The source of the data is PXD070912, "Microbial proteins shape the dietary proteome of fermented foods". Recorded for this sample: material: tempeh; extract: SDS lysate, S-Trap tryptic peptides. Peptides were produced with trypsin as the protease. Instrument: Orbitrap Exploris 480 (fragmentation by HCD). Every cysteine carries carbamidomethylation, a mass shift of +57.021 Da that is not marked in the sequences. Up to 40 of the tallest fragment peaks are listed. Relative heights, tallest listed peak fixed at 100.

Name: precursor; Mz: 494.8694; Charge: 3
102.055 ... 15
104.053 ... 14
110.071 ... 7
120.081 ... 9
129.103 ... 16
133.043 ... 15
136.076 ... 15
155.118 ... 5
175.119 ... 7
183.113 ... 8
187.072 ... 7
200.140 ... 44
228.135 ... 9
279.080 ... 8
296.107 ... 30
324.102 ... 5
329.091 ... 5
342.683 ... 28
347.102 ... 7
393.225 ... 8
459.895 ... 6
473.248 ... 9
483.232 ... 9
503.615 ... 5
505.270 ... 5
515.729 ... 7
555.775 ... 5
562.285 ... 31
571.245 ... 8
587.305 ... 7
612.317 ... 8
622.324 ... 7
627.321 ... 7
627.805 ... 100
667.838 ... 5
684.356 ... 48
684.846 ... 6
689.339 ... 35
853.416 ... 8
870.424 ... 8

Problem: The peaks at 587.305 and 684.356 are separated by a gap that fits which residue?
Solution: The step is 97.051; proline (P) has residue mass 97.053 and matches it.

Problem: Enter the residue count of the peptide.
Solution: 12 amino acid residues.

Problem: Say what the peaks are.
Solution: 175.12 (y1+), 393.23 (y3+), 587.31 (y5+), 684.36 (y6+), 342.68 (y6++), 870.42 (y8+), 515.73 (y9++), 324.10 (b2+), 571.25 (y10-H2O++), 133.04 (a1+), 296.11 (a2+), 329.09 (internal ECG-H2O), 347.10 (internal ECG), 102.06 (immonium E), 110.07 (immonium H), 120.08 (immonium F), 136.08 (immonium Y)

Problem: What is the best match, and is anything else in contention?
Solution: CYECGEPGHFAR [secure, 99%]